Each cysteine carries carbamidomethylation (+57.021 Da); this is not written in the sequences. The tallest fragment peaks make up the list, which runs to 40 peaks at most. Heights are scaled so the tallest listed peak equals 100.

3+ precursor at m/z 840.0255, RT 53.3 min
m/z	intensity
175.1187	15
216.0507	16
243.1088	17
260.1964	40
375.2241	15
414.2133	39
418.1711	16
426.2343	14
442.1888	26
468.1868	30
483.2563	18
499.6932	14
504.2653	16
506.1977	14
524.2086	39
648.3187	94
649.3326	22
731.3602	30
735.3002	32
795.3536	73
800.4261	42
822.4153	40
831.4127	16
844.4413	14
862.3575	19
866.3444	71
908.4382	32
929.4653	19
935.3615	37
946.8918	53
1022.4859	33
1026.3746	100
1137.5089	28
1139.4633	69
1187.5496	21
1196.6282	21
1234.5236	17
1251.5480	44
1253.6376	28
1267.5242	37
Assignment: [Delta:H(2)C(2)]-DGTSHPNMCLQNDNLM[Oxidation]GSEDLK, moderate
Neutral mass: 2517.055 Da
Fragment ions: int. QN (243.1088), y2 (260.1964), y3 (375.2241), y4 (504.2653), b5-H2O (506.1977), b5 (524.2086), y6 (648.3187), y7-CH4SO (731.3602), b7 (735.3002), y7 (795.3536), y8-CH4SO (844.4413), b15++ (862.3575), b8 (866.3444), y8 (908.4382), y9 (1022.4859), b9 (1026.3746), y10 (1137.5089), b10 (1139.4633), y11-CH4SO (1187.5496), y11-NH3 (1234.5236), y11 (1251.5480), b11 (1267.5242)

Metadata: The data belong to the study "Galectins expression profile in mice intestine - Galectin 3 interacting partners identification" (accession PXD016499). Sample origin: Mus musculus. Experimental condition: strain: C57BL/6; material: jejunum enterocytes. Protease: trypsin. The fragments were produced by HCD.